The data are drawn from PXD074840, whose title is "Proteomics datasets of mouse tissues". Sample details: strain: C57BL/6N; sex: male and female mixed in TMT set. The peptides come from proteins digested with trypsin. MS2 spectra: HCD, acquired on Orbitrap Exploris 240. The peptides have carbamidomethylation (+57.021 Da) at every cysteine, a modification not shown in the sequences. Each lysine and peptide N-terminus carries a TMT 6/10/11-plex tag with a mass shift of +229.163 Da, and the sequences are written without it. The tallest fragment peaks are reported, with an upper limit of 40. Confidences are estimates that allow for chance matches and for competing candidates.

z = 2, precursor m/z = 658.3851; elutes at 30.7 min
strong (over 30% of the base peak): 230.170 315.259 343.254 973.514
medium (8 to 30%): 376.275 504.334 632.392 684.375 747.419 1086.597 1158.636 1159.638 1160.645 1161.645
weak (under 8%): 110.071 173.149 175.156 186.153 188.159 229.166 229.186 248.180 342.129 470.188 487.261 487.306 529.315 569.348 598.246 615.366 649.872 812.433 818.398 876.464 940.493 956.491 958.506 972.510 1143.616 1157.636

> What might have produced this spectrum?
LPEDQQK (confident, 99%)

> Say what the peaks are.
376.275 is y1, 504.334 is y2, 632.392 is y3, 747.419 is y4, 876.464 is y5, 973.514 is y6, 487.261 is y6 2+, 343.254 is b1, 569.348 is b3, 684.375 is b4, 812.433 is b5, 940.493 is b6, 487.306 is y2-NH3, 615.366 is y3-NH3, 956.491 is y6-NH3, 315.259 is a1, 649.872 is prec-NH3 2+, 342.129 is int PED, 470.188 is int PEDQ, 598.246 is int PEDQQ, 230.170 is whole tag

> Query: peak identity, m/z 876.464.
The signal at m/z 876.464 is annotated y5: the last 5 residues (EDQQK), charge 1+.